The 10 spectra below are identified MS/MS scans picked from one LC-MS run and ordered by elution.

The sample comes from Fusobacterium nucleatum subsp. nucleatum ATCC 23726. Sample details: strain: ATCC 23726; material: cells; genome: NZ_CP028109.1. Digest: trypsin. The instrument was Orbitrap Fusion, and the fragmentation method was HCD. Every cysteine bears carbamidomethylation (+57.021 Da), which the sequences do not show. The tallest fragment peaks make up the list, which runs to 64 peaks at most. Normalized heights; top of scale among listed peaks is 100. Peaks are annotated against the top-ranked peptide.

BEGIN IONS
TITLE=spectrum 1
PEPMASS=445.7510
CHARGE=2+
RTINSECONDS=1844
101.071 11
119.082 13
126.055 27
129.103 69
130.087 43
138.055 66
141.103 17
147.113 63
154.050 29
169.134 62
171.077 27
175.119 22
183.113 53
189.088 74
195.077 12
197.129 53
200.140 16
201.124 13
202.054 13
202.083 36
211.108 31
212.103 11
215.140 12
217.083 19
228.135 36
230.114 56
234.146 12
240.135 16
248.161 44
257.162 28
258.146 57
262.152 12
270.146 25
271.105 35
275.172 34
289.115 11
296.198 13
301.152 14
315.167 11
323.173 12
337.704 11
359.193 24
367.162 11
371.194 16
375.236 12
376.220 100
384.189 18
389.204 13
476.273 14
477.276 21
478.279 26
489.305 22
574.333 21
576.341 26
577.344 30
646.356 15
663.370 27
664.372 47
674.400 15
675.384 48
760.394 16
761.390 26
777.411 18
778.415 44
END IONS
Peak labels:
- y3, 376.220
- y1-H2O, 129.103
- y1, 147.113
- y2-NH3, 258.146
- y1-NH3, 130.087
- b2, 228.135
- internal NSS-H2O, 271.105
- y2, 275.172
- b2-NH3, 211.108
- y2-H2O, 257.162
- y6, 663.370
- y5, 576.341
- y3-NH3, 359.193
- y4, 489.305
- y7, 777.411
- b4-H2O, 384.189
- a2, 200.140
- internal SSIT, 389.204
- internal NSS, 289.115
- b3, 315.167
- imm(Q), 101.071
Likeliest peptide: INSSITQK (confidence 0.99)
Calculated mass: 889.4869 Da | Mass error: +0.6 ppm

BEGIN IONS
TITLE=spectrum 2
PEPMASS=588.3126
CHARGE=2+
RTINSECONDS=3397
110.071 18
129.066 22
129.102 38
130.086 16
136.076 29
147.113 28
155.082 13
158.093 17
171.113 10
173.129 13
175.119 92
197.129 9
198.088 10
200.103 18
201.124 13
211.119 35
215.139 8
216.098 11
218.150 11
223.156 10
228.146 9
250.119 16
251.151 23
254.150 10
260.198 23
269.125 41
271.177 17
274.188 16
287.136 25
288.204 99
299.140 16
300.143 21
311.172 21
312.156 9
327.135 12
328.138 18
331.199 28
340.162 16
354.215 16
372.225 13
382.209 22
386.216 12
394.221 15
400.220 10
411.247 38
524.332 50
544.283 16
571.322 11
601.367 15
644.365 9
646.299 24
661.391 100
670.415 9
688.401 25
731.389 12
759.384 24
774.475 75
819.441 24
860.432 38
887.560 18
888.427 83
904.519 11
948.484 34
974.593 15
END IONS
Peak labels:
- y2, 288.204
- y1, 175.119
- b8, 888.427
- a8, 860.432
- b2-NH3, 211.119
- y8, 948.484
- y6, 688.401
- b7, 759.384
- b6, 646.299
- y7, 819.441
- y2-NH3, 271.177
- y1-NH3, 158.093
- y9-NH3^2+, 544.283
- b3-NH3, 340.162
- y5, 601.367
- a7, 731.389
- y3-NH3, 400.220
- b2, 228.146
Likeliest peptide: AREMSALEIR (confidence 0.99)
Calculated mass: 1174.6128 Da | Mass error: -1.9 ppm
Likely also present: AGASIIHLHVR (2+), giving b2 129.066, b3 200.103, y2 274.188, b4 287.136, y3 411.247, y4 524.332, y5 661.391, y6 774.475, y7 887.560, y8 974.593

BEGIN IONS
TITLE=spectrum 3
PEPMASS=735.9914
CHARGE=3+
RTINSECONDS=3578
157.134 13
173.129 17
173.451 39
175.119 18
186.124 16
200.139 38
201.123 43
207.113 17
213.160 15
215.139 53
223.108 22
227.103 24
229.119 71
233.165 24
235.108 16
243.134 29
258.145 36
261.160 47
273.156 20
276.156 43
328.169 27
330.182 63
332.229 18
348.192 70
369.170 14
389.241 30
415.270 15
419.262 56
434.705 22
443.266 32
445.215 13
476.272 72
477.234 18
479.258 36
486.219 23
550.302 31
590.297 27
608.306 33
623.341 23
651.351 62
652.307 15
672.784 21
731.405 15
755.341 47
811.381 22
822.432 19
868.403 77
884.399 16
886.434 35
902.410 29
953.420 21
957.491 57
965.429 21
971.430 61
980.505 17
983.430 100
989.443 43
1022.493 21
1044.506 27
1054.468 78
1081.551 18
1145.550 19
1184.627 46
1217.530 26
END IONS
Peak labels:
- y9, 983.430
- y10, 1054.468
- y8, 868.403
- y6, 651.351
- b8-H2O, 971.430
- y4, 419.262
- a2, 215.139
- b6, 755.341
- b8, 989.443
- b4, 479.258
- b5, 608.306
- y5, 550.302
- b2, 243.134
- b7, 902.410
- b5-H2O, 590.297
- y11, 1217.530
- b8-H2O^2+, 486.219
- y8^2+, 434.705
- y7, 811.381
- internal SGK, 273.156
- y3, 332.229
- internal FS-CO, 207.113
- internal FS, 235.108
- internal GK, 186.124
- b7-H2O, 884.399
- internal IV, 213.160
- b6-H2O^2+, 369.170
Likeliest peptide: EIVHEM[Oxidation]FSYADGCTMSGKK (confidence 0.99)
Calculated mass: 2204.9541 Da | Mass error: -0.8 ppm

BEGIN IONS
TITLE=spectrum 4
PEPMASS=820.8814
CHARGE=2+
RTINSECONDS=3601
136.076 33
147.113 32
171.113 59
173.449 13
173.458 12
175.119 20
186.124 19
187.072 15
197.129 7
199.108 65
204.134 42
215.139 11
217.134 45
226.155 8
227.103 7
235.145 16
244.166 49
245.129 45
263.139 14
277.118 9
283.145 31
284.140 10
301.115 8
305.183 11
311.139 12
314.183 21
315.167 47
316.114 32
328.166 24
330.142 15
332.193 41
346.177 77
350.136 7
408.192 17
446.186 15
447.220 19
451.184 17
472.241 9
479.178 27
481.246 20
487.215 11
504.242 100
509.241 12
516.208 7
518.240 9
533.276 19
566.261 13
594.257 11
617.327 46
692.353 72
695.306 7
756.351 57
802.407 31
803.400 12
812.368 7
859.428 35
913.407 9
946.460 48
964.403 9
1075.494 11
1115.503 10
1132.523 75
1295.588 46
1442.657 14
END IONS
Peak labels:
- y5, 504.242
- b3, 346.177
- y12, 1132.523
- b2, 199.108
- a2, 171.113
- y10, 946.460
- y3-NH3, 315.167
- y6, 617.327
- y13, 1295.588
- internal PF, 245.129
- internal PF-CO, 217.134
- y2, 204.134
- y3, 332.193
- y9, 859.428
- imm(Y), 136.076
- y1, 147.113
- internal FY-CO, 283.145
- y8, 802.407
- b3-H2O, 328.166
- y3-H2O, 314.183
- a4, 481.246
- y2-H2O, 186.124
- y4, 447.220
- internal PFY, 408.192
- internal SGGQ, 330.142
- internal GE, 187.072
- y14, 1442.657
- b5, 566.261
- b4, 509.241
- internal FY, 311.139
- y11, 1075.494
- y5-NH3, 487.215
- internal PFYGE, 594.257
- y12-NH3, 1115.503
- internal GDQ, 301.115
- precursor-NH3^2+, 812.368
- internal YGE, 350.136
- b6, 695.306
Likeliest peptide: TPFYGESGGQIGDQGK (confidence 0.99)
Calculated mass: 1639.7478 Da | Mass error: +0.3 ppm

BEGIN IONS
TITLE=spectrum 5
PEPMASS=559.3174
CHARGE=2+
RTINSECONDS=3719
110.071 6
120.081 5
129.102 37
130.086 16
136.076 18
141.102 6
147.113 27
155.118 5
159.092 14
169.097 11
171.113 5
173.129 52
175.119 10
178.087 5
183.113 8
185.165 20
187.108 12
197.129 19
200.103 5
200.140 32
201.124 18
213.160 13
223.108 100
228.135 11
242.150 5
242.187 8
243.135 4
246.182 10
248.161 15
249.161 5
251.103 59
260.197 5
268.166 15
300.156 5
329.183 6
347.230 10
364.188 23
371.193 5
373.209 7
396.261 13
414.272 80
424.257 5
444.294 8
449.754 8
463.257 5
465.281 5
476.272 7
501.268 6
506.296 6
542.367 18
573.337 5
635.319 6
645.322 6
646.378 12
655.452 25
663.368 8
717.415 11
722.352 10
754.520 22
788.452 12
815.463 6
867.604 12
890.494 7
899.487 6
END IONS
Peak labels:
- a2, 173.129
- y1-H2O, 129.102
- y1, 147.113
- b2, 201.124
- y1-NH3, 130.086
- y2, 248.161
- y6, 646.378
- y8, 788.452
- y7, 717.415
- y3, 347.230
- b2-H2O, 183.113
- y9-H2O^2+, 449.754
- y4, 476.272
- b3, 329.183
- y9-NH3, 899.487
- y10-H2O^2+, 506.296
- internal AGLE, 371.193
- internal GLE, 300.156
- internal AGL, 242.150
- internal AAG, 200.103
Likeliest peptide: SLQAAGLEVTK picked at isotope +1 (confidence 0.90)
Calculated mass: 1115.6186 Da

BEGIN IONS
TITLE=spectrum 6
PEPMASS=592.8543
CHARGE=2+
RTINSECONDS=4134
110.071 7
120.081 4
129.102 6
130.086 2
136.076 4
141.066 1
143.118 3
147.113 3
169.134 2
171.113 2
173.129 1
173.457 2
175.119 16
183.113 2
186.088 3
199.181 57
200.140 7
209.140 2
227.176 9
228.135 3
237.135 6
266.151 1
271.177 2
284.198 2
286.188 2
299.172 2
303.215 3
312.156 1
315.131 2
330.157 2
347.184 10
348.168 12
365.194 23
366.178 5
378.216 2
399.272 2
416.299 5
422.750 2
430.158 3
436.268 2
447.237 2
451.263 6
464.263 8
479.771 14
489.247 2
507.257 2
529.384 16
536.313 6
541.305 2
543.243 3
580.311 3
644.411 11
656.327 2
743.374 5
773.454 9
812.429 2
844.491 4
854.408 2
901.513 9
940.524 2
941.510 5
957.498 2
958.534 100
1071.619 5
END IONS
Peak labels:
- y9, 958.534
- a2, 199.181
- y1, 175.119
- y4, 529.384
- y9^2+, 479.771
- y5, 644.411
- y8, 901.513
- b2, 227.176
- y6, 773.454
- y8^2+, 451.263
- y10^2+, 536.313
- y3, 416.299
- y10, 1071.619
- y9-NH3, 941.510
- y7, 844.491
- internal IG-CO, 143.118
- y2, 303.215
- internal GGA, 186.088
- internal IGG, 228.135
- y2-NH3, 286.188
- b3, 284.198
- y3-NH3, 399.272
- y7^2+, 422.750
- b7, 656.327
- y9-H2O, 940.524
- internal IGGA, 299.172
- internal IG, 171.113
- b6, 541.305
- internal GGAE, 315.131
Likeliest peptide: LIGGAEDILKR (confidence 0.99)
Calculated mass: 1183.6925 Da | Mass error: +1.3 ppm

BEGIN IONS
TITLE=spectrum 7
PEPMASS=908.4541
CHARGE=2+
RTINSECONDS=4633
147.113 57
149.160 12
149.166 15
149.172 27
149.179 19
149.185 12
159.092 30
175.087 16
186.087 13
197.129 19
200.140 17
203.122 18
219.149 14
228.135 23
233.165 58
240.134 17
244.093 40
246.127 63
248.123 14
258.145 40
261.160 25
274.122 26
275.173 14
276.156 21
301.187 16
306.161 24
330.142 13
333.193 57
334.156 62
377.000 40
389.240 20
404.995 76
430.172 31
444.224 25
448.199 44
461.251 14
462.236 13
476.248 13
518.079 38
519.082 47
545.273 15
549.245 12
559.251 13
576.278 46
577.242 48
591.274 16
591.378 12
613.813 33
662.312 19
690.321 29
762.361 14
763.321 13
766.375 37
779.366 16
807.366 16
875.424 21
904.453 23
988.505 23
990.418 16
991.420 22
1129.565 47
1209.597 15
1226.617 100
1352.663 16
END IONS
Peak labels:
- y10, 1226.617
- a2, 233.165
- y1, 147.113
- y9, 1129.565
- y4, 576.278
- y2-NH3, 258.145
- y10^2+, 613.813
- internal DWQ, 430.172
- imm(W), 159.092
- y5, 690.321
- y3-NH3, 444.224
- b2, 261.160
- y7, 904.453
- y10-NH3, 1209.597
- y3, 461.251
- y2, 275.173
- y4-NH3, 559.251
- internal GSAN, 330.142
- b5, 476.248
Likeliest peptide: FIGSANPPQTINDWQK (confidence 0.99)
Calculated mass: 1814.8951 Da | Mass error: -0.8 ppm

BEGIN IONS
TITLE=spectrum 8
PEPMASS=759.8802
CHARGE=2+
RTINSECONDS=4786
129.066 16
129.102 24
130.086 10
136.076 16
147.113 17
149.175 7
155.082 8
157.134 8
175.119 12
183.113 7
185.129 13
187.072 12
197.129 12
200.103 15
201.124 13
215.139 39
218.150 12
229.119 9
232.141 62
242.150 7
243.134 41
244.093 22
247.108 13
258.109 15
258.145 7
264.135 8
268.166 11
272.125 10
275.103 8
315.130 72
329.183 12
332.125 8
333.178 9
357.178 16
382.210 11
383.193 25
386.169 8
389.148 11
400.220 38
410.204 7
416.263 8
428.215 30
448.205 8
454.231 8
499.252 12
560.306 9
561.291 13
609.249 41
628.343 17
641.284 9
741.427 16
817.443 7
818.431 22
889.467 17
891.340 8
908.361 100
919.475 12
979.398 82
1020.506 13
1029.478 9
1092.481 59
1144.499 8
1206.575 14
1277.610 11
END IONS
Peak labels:
- b2, 243.134
- a2, 215.139
- y8-H2O^2+, 400.220
- y1-H2O, 129.102
- y1, 147.113
- y2-NH3, 201.124
- y2, 218.150
- y1-NH3, 130.086
- y5, 560.306
- y3, 333.178
- y8, 817.443
Likeliest peptide: IEAGEMAGTVLNDAK (confidence 0.90)
Calculated mass: 1517.7396 Da | Mass error: +4.1 ppm
Likely also present: AGADIIAPSDMMDGR (2+), giving b2 129.066, y1 175.119, b3 200.103, y2 232.141, b4 315.130, b5 428.215, y5 609.249, y8 908.361, y9 979.398, y10 1092.481

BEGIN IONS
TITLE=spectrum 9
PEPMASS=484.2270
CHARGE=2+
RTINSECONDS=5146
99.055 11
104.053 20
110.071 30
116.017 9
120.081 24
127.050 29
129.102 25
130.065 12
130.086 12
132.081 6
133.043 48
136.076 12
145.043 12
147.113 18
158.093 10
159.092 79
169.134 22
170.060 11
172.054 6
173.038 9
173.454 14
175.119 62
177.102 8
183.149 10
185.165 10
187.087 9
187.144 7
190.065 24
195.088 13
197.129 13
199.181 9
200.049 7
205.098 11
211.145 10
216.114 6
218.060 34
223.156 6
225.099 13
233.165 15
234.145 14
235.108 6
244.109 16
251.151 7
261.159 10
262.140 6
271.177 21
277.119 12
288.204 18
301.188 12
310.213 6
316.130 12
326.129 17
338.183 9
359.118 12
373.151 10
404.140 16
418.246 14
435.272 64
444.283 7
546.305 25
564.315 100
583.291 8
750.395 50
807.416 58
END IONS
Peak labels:
- y4, 564.315
- imm(W), 159.092
- y3, 435.272
- y1, 175.119
- y6, 807.416
- y5, 750.395
- a1, 133.043
- b2, 218.060
- y4-H2O, 546.305
- a2, 190.065
- imm(F), 120.081
- y2-NH3, 271.177
- y2, 288.204
- internal GW, 244.109
- b3, 404.140
- internal FI-CO, 233.165
- y3-NH3, 418.246
- internal WE, 316.130
- internal EF, 277.119
- y1-NH3, 158.093
- internal FI, 261.159
- internal GWE, 373.151
- b2-H2O, 200.049
- internal GW-CO, 216.114
Likeliest peptide: CGWEFIR (confidence 0.99)
Calculated mass: 966.4382 Da | Mass error: +1.3 ppm

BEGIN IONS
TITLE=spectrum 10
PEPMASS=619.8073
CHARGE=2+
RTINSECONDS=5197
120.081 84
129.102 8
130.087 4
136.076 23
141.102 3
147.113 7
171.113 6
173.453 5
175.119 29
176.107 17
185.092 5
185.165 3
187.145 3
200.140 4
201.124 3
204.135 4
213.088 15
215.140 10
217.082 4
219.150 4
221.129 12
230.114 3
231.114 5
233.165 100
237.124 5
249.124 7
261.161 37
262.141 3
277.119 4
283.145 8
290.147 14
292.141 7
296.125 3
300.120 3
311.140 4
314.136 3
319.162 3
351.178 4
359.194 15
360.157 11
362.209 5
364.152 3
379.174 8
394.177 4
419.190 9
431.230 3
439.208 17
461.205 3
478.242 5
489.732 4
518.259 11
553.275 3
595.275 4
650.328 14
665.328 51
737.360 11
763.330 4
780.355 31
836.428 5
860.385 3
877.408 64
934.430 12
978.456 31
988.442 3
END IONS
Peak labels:
- a2, 233.165
- imm(F), 120.081
- y7, 877.408
- y5, 665.328
- b2, 261.161
- y8, 978.456
- y6, 780.355
- y1, 175.119
- y7^2+, 439.208
- internal PD, 213.088
- y2, 290.147
- y4, 518.259
- internal PDF, 360.157
- internal IT, 215.140
- y3, 419.190
- b3, 362.209
- internal PD-CO, 185.092
- y8^2+, 489.732
- y6-NH3, 763.330
- internal IT-CO, 187.145
- y7-NH3, 860.385
- internal TPD, 314.136
- internal TPDF, 461.205
- internal TPD-H2O, 296.125
Likeliest peptide: FITPDFVEDR (confidence 0.99)
Calculated mass: 1237.5979 Da | Mass error: +1.7 ppm